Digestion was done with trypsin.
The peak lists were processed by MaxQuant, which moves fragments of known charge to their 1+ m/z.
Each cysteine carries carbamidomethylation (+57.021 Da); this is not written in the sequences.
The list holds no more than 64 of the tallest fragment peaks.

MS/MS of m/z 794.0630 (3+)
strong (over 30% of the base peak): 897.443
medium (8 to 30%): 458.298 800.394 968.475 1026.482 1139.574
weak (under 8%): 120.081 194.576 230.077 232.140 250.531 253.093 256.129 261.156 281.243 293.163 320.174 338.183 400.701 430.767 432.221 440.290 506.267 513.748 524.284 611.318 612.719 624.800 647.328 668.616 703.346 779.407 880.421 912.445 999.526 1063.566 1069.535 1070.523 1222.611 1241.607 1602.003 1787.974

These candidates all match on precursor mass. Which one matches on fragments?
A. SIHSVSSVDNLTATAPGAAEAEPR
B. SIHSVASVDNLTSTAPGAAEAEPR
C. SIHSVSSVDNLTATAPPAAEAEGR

It is C, SIHSVSSVDNLTATAPPAAEAEGR. The number of matched b and y ions is 13 for A, 7 for B and 16 for C.

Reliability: 0.99
Peak annotations:
  230.077 int. DN
  232.140 y2
  320.174 b3-H2O
  338.183 b3
  400.701 y8++
  432.221 y4
  506.267 b5-H2O
  513.748 b10++
  524.284 b5
  611.318 b6
  647.328 b13-H2O++
  703.346 y7
  779.407 b8-H2O
  800.394 y8
  880.421 y9-NH3
  897.443 y9
  912.445 b9
  968.475 y10
  1026.482 b10
  1069.535 y11
  1139.574 b11
  1222.611 b12-H2O
  1241.607 y13